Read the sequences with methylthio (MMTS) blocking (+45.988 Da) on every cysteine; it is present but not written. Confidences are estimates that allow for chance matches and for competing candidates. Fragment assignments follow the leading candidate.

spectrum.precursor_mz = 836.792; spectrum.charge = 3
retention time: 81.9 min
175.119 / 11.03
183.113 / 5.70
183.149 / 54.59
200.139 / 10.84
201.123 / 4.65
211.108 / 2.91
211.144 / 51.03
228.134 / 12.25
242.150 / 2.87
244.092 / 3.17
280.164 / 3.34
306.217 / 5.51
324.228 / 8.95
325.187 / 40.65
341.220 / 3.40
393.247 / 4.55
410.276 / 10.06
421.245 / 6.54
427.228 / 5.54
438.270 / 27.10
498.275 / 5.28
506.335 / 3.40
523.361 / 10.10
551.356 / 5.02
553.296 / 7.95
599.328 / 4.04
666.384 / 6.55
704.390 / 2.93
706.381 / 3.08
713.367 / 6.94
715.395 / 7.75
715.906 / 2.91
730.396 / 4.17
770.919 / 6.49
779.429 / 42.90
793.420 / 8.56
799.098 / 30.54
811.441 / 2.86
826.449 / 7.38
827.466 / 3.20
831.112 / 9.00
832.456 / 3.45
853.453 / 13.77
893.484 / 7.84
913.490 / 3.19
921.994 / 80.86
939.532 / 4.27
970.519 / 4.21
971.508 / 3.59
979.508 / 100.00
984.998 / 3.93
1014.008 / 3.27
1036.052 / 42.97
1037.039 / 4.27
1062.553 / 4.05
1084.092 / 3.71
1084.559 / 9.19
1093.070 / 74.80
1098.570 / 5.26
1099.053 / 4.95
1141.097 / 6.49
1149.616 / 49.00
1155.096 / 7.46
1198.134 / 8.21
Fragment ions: y1 = 175.119, int SL-H2O = 183.113, a2 = 183.149, int LN-CO = 200.139, int SL = 201.123, b2 = 211.144, int LN = 228.134, int DQ = 244.092, b3-H2O = 306.217, b3 = 324.228, int PLN = 325.187, int LNI = 341.220, a4 = 410.276, b4-NH3 = 421.245, b4 = 438.270, y4-NH3 = 498.275, a5 = 523.361, b5 = 551.356, int PLNID = 553.296, y5-NH3 = 599.328, b6 = 666.384, b7-NH3 = 706.381, y6-NH3 = 713.367, y12^2 = 715.395, y6 = 730.396, y13-NH3^2 = 770.919, y13^2 = 779.429, y21^3 = 799.098, y7-NH3 = 826.449, precursor-NH3^3 = 831.112, y15^2 = 893.484, y16-NH3^2 = 913.490, y16^2 = 921.994, y8-NH3 = 939.532, y17^2 = 979.508, y18^2 = 1036.052, b10-NH3 = 1062.553, y19-NH3^2 = 1084.559, y19^2 = 1093.070, y20-NH3^2 = 1141.097, y20^2 = 1149.616, y21^2 = 1198.134
Sequence: LPLNIDGLDQWSSLLLNTPSRR
Confidence: very strong, 99%
Modifications: none; Formula: C111H182N32O34; Theoretical neutral mass: 2507.3496 Da; Explained intensity: 89%; Protein match: Arylsulfatase B-like (LOC103517846, A0A1S3DG86); Position in protein: 363-384; Species: Diaphorina citri; Measured neutral mass: 2507.354 Da; Order not shown by the fragments: L8-D9, W11-L16, N17-R21

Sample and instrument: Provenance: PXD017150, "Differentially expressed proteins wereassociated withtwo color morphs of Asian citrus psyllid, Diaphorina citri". Sample source (organism): Diaphorina citri. Enzyme: trypsin. Measurements were performed with Q Exactive as the instrument.